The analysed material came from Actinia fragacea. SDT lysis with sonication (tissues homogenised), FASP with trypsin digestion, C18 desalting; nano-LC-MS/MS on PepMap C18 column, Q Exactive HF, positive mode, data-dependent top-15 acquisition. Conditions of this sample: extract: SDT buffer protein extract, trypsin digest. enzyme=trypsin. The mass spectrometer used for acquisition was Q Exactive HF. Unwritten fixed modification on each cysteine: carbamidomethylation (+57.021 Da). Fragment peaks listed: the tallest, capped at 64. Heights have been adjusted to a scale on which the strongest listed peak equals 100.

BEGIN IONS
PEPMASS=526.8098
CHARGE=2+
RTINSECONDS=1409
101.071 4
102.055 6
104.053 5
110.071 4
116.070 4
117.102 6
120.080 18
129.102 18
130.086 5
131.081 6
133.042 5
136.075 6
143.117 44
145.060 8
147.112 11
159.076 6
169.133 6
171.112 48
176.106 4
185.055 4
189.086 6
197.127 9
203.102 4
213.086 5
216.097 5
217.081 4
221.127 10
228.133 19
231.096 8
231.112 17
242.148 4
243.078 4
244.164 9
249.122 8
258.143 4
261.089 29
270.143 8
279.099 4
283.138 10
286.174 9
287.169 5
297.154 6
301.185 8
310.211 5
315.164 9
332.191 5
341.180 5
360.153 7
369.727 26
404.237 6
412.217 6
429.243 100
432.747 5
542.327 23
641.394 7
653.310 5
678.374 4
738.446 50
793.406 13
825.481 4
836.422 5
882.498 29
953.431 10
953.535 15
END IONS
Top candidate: VAGSPVLPGQK
P(correct): 99%
Modified residues: none
Molecular formula: C47H81N13O14
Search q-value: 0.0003
Measured neutral mass: 1051.605 Da
Labelled peaks: 101.071 [Imm-Q], 129.102 [y1-H2O], 130.086 [y1-NH3], 143.117 [a2], 145.060 [int(GS)], 147.112 [y1], 169.133 [int(PV-CO)], 171.112 [b2], 197.127 [int(PV)], 216.097 [int(AGS)], 228.133 [b3], 258.143 [y2-NH3], 283.138 [int(PGQ)], 287.169 [a4], 297.154 [b4-H2O], 310.211 [int(PVL)], 315.164 [b4], 332.191 [y3], 341.180 [int(GSPV)], 369.727 [y7^2], 404.237 [y8-H2O^2], 412.217 [b5], 429.243 [y4], 432.747 [y9-H2O^2], 542.327 [y5], 641.394 [y6], 738.446 [y7], 825.481 [y8], 882.498 [y9], 953.535 [y10]